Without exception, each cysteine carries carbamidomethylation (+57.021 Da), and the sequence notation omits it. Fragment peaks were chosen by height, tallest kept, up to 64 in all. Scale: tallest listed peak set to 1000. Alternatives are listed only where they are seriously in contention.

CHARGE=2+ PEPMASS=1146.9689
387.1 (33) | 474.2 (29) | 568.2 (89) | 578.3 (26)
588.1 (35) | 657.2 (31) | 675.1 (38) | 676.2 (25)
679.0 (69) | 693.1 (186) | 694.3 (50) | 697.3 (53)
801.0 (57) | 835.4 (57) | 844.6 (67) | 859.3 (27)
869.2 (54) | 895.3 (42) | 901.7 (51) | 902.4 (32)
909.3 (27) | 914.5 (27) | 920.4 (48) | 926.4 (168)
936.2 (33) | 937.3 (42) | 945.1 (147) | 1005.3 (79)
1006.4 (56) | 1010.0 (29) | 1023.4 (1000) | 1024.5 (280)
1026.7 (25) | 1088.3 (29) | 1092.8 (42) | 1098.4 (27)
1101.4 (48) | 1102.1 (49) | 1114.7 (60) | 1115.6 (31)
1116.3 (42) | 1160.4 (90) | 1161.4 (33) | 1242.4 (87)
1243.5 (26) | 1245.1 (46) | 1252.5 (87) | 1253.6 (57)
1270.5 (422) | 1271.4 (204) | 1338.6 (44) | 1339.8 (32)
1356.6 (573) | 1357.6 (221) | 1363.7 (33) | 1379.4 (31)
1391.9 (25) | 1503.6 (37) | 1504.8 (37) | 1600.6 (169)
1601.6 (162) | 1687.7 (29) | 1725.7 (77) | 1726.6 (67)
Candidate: (+27.99)-SCESNSPFPVHPGTAECCTK (confidence 70%); S(+27.99)CESNSPFPVHPGTAECCTK (confidence 15%)
These differ only in where the modification sits.
From protein: Vitamin D-binding protein (GC, P02774) | Measured neutral mass: 2291.923 Da
Annotation for the leading candidate:
y4 568.2
y5 697.3
y7 869.2
y8 926.4
y9 1023.4
y10 1160.4
y12 1356.6
y12^2 679.0
y13 1503.6
y14 1600.6
y14^2 801.0
y15 1687.7
y17^2 945.1
b6 693.1
b8 937.3
b11 1270.5
b16 1725.7
y9-H2O 1005.3
y12-H2O 1338.6
b3-H2O 387.1
b4-H2O 474.2
b5-H2O 588.1
b6-H2O 675.1
b8-NH3 920.4
b10-NH3 1116.3
b11-H2O 1252.5
a5 578.3
b6 M+1 694.3
y9 M+1 1024.5
y10 M+1 1161.4
b11 M+1 1271.4
y12-H2O M+1 1339.8
y12 M+1 1357.6
y13 M+1 1504.8
y14 M+1 1601.6
b16 M+1 1726.6

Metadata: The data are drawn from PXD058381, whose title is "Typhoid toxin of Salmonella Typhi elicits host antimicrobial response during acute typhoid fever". The biological material was derived from Homo sapiens. Sample conditions: material: blood plasma, immunodepleted of 14 abundant proteins. Proteolysis was carried out with trypsin. Peptides were fragmented with CID and the spectra were recorded on LTQ Orbitrap Elite. MS2 resolution: low (0.5 m/z tolerance).